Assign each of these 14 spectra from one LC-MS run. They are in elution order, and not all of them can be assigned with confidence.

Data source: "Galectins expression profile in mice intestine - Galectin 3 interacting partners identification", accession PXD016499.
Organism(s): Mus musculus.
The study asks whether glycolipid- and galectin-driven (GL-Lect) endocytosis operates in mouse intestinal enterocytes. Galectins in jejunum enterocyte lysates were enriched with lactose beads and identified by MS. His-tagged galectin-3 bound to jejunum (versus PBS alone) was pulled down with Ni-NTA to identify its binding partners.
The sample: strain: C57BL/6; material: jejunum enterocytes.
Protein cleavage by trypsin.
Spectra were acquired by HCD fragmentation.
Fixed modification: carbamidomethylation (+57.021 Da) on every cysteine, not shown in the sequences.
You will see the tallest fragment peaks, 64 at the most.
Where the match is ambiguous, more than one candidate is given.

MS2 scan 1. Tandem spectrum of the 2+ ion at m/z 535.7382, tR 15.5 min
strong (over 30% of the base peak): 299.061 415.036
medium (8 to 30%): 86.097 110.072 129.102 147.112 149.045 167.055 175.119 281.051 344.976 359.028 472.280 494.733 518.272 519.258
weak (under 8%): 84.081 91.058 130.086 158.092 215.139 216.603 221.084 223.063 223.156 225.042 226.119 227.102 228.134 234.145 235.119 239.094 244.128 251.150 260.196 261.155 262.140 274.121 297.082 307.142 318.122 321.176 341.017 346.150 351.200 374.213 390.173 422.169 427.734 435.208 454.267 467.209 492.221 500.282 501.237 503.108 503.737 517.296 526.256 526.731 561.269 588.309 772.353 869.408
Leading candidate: HPEM[Oxidation]ADQAR [90%]
Assigned peaks:
  110.072 immonium H
  158.092 y1-NH3
  175.119 y1
  235.119 b2
  346.150 b3-H2O
  374.213 y3
  435.208 y8-CH4SO++
  467.209 y8++
  503.737 precursor-CH4SO++
  526.731 precursor-H2O++
  772.353 y7-CH4SO
  869.408 y8-CH4SO

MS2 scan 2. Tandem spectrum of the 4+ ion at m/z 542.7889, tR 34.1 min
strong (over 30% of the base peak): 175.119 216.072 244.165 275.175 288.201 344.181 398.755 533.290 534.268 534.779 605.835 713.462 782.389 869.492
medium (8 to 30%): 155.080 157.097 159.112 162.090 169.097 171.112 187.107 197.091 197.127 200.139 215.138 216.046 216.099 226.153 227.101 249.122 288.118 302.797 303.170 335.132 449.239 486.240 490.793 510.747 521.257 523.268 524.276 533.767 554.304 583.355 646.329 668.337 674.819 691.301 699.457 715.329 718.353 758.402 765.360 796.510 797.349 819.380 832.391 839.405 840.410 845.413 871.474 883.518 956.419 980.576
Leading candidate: VDRETNTDSVAPSPTVVRPK [90%]
Assigned peaks:
  187.107 a2
  197.091 b2-H2O
  200.139 y5+++
  226.153 y2-H2O
  244.165 y2
  398.755 y7++
  490.793 y9++
  699.457 y6
  715.329 b6
  796.510 y7
  980.576 y9

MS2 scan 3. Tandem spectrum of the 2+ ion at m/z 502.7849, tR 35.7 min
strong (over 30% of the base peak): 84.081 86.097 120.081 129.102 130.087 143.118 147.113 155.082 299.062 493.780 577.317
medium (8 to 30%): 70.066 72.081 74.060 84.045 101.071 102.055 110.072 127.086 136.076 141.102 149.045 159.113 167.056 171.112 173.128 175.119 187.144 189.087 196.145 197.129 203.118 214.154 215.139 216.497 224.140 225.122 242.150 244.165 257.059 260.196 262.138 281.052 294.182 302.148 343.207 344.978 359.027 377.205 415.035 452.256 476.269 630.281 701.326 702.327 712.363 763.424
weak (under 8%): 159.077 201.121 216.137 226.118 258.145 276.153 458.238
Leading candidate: QLSVTVTEK [99%]
Assigned peaks:
  72.081 immonium V
  74.060 immonium T
  84.045 immonium E-H2O
  84.081 immonium K-NH3
  86.097 immonium L/I
  101.071 a1
  102.055 immonium E
  129.102 y1-H2O
  130.087 y1-NH3
  147.113 y1
  214.154 a2
  224.140 b2-H2O
  225.122 b2-NH3
  242.150 b2
  258.145 y2-H2O
  276.153 y2
  377.205 y3
  476.269 y4
  493.780 precursor-H2O++
  577.317 y5
  763.424 y7

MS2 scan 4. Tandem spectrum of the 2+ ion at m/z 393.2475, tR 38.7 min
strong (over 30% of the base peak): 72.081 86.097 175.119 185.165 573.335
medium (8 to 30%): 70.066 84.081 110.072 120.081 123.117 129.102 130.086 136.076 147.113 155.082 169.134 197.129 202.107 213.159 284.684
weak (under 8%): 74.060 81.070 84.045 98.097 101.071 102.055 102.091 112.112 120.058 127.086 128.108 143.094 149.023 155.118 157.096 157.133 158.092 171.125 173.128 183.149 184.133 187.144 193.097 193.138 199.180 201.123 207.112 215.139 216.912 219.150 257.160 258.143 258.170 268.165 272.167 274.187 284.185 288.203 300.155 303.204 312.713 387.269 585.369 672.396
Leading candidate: LVGEIVR [95%]
Assigned peaks:
  72.081 immonium V
  84.045 immonium E-H2O
  86.097 immonium L/I
  102.055 immonium E
  129.102 int. VG-CO
  157.096 int. VG
  158.092 y1-NH3
  175.119 y1
  185.165 a2
  213.159 b2
  257.160 y2-NH3
  274.187 y2
  300.155 int. GEI
  387.269 y3
  573.335 y5
  672.396 y6

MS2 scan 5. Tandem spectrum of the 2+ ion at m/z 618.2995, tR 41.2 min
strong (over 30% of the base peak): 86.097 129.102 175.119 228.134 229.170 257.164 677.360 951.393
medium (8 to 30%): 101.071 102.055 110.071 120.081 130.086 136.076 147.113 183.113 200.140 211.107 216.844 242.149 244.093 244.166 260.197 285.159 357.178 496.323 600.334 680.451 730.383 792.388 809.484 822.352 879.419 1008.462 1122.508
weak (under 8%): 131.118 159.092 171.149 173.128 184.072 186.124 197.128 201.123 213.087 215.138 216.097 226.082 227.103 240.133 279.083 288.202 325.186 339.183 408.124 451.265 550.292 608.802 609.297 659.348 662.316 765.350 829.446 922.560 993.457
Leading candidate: INESDPEYLR [99%]
Assigned peaks:
  86.097 immonium L/I
  102.055 immonium E
  136.076 immonium Y
  175.119 y1
  200.140 a2
  211.107 b2-NH3
  228.134 b2
  288.202 y2
  339.183 y5++
  357.178 b3
  451.265 y3
  609.297 precursor-H2O++
  659.348 y5-H2O
  677.360 y5
  792.388 y6
  879.419 y7
  1008.462 y8
  1122.508 y9

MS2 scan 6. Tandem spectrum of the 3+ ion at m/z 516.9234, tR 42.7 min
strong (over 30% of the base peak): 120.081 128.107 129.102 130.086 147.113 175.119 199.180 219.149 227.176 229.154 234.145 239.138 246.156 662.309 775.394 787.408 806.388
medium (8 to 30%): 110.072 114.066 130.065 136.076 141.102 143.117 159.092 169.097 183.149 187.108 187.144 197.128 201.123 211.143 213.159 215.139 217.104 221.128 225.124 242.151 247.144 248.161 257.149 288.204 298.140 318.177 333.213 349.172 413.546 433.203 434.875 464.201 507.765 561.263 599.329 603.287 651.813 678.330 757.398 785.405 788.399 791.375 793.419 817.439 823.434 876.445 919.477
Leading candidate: FVPAEM[Oxidation]GMHTVSVK [50%] / FVPAEMGM[Oxidation]HTVSVK [40%]
These differ only in where the modification sits.
Assigned peaks under the best match:
  110.072 immonium H
  120.081 immonium F
  129.102 y1-H2O
  130.086 y1-NH3
  147.113 y1
  219.149 a2
  229.154 y2-NH3
  247.144 b2
  333.213 y3
  434.875 y12+++
  603.287 y11++
  651.813 y12++

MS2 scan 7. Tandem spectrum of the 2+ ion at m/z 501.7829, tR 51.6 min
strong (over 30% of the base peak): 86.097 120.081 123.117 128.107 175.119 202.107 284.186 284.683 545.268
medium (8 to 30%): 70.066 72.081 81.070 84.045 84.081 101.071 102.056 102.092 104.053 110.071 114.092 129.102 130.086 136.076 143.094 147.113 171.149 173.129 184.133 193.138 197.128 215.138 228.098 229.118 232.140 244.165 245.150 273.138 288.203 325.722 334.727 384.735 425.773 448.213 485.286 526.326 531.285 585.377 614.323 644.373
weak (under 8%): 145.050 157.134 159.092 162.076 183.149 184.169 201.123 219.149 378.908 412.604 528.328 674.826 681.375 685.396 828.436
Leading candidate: SSALLQDLR [90%]
Assigned peaks:
  84.045 immonium Q-NH3
  86.097 immonium L/I
  101.071 immonium Q
  175.119 y1
  228.098 b3-H2O
  288.203 y2
  531.285 y4
  644.373 y5

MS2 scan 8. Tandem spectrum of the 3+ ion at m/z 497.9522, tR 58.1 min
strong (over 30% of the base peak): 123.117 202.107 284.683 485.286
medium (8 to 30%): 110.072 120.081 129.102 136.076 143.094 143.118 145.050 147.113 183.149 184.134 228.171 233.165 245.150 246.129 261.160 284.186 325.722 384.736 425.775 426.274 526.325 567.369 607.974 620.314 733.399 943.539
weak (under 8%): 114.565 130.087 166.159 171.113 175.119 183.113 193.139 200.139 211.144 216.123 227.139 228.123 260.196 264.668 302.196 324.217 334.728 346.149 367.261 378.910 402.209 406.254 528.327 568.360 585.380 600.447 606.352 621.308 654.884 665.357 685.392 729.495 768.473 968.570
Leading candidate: QVVDSAYEVIKLK [90%]
Assigned peaks:
  129.102 y1-H2O
  130.087 y1-NH3
  136.076 immonium Y
  147.113 y1
  200.139 a2
  260.196 y2
  600.447 y5
  729.495 y6

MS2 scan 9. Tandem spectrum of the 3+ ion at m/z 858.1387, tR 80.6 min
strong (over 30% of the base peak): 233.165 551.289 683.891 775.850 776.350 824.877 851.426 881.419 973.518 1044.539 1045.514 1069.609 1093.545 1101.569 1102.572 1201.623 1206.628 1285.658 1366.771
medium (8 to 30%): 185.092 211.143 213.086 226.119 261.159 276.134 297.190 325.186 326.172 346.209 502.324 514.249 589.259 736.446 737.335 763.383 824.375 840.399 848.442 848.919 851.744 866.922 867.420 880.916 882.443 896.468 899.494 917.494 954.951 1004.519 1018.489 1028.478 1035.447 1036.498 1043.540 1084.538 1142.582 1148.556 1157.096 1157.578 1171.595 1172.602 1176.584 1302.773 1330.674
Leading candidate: AGPVLSVSHGMGIPSIGIM[Oxidation]LHELIK [90%]
Assigned peaks:
  226.119 b3
  297.190 a4
  325.186 b4
  502.324 y4
  683.891 y12++
  899.494 y7
  1069.609 y9
  1093.545 b12
  1157.096 b23++
  1206.628 b13
  1285.658 b14-H2O
  1302.773 y12-CH4SO
  1366.771 y12

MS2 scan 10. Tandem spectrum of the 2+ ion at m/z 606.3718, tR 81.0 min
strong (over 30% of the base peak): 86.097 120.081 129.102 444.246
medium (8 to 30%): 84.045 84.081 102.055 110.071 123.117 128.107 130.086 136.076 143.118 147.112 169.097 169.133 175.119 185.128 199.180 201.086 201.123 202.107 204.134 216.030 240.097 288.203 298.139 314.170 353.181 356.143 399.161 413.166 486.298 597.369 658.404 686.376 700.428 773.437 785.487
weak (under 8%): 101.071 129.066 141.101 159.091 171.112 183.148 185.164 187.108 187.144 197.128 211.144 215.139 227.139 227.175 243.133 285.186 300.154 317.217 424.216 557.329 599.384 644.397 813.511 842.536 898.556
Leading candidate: QQLAILADLVK [90%]
Assigned peaks:
  84.045 immonium Q-NH3
  84.081 immonium K-NH3
  86.097 immonium L/I
  101.071 a1
  129.102 y1-H2O
  130.086 y1-NH3
  147.112 y1
  240.097 b2-NH3
  300.154 int. LAD
  353.181 b3-NH3
  424.216 b4-NH3
  597.369 precursor-H2O++
  658.404 y6
  842.536 y8

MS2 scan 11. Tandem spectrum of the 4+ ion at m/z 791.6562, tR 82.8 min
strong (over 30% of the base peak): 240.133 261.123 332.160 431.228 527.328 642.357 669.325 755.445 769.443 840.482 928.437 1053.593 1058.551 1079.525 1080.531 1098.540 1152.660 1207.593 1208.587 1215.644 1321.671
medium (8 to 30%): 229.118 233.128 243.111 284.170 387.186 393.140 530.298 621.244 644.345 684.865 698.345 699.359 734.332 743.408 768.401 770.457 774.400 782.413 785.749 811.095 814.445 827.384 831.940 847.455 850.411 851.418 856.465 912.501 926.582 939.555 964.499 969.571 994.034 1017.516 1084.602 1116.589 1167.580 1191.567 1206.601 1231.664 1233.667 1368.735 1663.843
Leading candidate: LDYDNIPTVVFSHPPIGTVGLTEDEAVHK [90%]
Assigned peaks:
  229.118 b2
  284.170 y2
  393.140 int. YDN
  621.244 b5
  669.325 y13-H2O++
  698.345 y6
  734.332 b6
  774.400 y15-H2O++
  827.384 y7
  831.940 y16++
  928.437 y8
  1017.516 y19++
  1058.551 y20-NH3++
  1080.531 y10-H2O
  1098.540 y10
  1116.589 y21++
  1215.644 y23++
Likely interfering peptide: SPFVVNVAPPLDLSK (2+), giving b3 332.160, b4 431.228, b5 530.298, b7 743.408, y7 769.443, b8 814.445, y8 840.482, y9 939.555, y10 1053.593, y11 1152.660

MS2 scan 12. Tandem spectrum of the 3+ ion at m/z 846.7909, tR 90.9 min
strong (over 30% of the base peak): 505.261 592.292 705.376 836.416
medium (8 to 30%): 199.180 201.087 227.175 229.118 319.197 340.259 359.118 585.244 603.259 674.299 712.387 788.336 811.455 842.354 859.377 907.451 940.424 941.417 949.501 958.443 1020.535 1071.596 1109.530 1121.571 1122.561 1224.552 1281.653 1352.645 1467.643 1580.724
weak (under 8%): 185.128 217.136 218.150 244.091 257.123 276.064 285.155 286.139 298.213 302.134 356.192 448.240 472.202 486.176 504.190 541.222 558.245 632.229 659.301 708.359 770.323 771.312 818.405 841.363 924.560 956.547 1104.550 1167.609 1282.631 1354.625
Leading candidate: IAIFGGTHGNELTGVFLVTHWLR [90%]
Assigned peaks:
  185.128 b2
  298.213 b3
  712.387 y5
  811.455 y6
  1071.596 y8
Likely interfering peptide: AETSDVANAVLDGADCIMLSGETAK (3+), giving b2 201.087, y2 218.150, b3 302.134, y3 319.197, y4 448.240, b5 504.190, y5 505.261, y6 592.292, b6 603.259, b7 674.299, y7 705.376, b8 788.336, y8 836.416, b9 859.377, y9 949.501, b10 958.443, y10 1109.530, y11 1224.552, y14 1467.643, y15 1580.724

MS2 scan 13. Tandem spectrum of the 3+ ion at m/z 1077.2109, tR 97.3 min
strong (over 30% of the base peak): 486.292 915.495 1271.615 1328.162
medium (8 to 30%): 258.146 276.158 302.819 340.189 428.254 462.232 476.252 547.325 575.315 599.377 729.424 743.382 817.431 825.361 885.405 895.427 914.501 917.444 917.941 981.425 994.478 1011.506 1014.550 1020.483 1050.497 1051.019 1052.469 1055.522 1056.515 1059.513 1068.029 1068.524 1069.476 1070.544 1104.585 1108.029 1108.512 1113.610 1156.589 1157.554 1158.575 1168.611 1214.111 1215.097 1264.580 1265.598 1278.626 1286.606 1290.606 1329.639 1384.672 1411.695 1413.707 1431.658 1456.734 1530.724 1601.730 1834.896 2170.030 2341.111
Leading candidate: VAFSGILDIVDIRNDAVGGCENPSMIPIEK [90%]
Assigned peaks:
  258.146 y2-H2O
  276.158 y2
  340.189 int. PIE
  462.232 b5
  486.292 y4
  547.325 a6
  575.315 b6
  599.377 y5
  914.501 y8
  1011.506 y9-NH3
  1050.497 y19++
  1108.029 y20++
  1157.554 y21++
  1158.575 b22++
  1214.111 y22++
  1271.615 y23++
  1328.162 y24++
  1431.658 y13
  1456.734 y27++
  1530.724 y14

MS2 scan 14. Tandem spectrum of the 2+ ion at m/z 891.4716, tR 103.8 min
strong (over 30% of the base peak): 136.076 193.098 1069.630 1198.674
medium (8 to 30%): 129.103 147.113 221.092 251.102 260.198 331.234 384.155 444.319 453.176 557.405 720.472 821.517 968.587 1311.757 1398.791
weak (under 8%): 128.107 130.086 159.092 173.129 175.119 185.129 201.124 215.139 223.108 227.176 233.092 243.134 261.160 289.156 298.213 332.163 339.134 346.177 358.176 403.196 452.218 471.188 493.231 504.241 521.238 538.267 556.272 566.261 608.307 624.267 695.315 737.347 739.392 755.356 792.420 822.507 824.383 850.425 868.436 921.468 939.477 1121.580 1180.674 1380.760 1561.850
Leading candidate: GYYSLETFTYLLALK [99%]
Assigned peaks:
  129.103 y1-H2O
  130.086 y1-NH3
  136.076 immonium Y
  147.113 y1
  173.129 int. SL-CO
  185.129 int. LA
  193.098 a2
  201.124 int. SL
  215.139 int. LE-CO
  221.092 b2
  223.108 int. YS-CO
  227.176 int. LL
  233.092 int. YS-H2O
  243.134 int. LE
  251.102 int. YS
  260.198 y2
  298.213 int. LLA
  331.234 y3
  384.155 b3
  444.319 y4
  453.176 b4-H2O
  471.188 b4
  493.231 int. YSLE
  557.405 y5
  566.261 b5-H2O
  720.472 y6
  821.517 y7
  968.587 y8
  1069.630 y9
  1180.674 y10-H2O
  1198.674 y10
  1311.757 y11
  1398.791 y12
  1561.850 y13